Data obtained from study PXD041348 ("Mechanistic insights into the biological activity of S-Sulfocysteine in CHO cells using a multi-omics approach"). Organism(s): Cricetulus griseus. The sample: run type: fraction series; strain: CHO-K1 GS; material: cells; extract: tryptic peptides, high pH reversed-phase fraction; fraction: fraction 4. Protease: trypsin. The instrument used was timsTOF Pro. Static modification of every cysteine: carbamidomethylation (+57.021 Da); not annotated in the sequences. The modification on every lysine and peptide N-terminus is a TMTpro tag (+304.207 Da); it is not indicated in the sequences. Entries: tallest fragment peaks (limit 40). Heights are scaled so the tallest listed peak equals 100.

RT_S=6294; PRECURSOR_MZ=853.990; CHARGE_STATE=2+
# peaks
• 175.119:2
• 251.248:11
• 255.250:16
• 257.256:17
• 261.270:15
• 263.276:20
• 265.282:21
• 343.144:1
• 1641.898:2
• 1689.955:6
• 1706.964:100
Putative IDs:
- SVVNGSINTVLGSR: 0.60
Measured neutral mass: 1705.965 Da
Peak identities: 1706.964: precursor, 175.119: y1